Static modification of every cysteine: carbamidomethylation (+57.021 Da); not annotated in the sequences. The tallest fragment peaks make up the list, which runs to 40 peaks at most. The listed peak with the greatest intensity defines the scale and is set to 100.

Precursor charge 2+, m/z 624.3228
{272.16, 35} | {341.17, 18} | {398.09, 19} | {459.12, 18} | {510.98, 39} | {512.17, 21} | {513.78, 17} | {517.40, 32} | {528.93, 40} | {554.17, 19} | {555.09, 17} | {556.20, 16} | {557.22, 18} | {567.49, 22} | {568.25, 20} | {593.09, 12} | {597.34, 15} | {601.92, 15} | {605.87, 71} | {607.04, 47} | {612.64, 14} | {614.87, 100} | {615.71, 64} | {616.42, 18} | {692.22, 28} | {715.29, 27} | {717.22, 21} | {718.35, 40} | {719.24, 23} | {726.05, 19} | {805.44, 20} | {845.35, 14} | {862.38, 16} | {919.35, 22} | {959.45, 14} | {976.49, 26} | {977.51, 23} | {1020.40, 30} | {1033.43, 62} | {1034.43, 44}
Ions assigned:
| m/z | ion |
|---|---|
| 272.16 | y2 or b3 |
| 517.40 | y10^2 |
| 597.34 | y5-NH3 |
| 715.29 | y6 |
| 845.35 | b9-H2O |
| 862.38 | y7 |
| 919.35 | y8 |
| 959.45 | b10-NH3 or y9-NH3 |
| 976.49 | y9 or b10 |
| 1033.43 | y10 |
| 1034.43 | y10 iso1 |
Plausible peptides:
1. ITGGGFTDNIPR: high
Elemental formula: C54H86N16O18
Precursor error: +0.4 ppm
Bonds covered: 4 of 11
Protein match: phosphoribosylformylglycinamidine cyclo-ligase (KP509_10G015700, A0A8T2TV58)
Position in protein: 282-293
Precursor neutral mass: 1246.631 Da
Cleavage: one end was not made by the enzyme

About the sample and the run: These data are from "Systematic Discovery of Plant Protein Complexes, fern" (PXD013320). Derived from Ceratopteris richardii. The sample: run type: fraction series; material: frond extract; extract: native extract, size exclusion chromatography. Digestion of the proteins employed trypsin. MS/MS acquired on Orbitrap Fusion. Expect fragment mass errors of up to 0.5 m/z.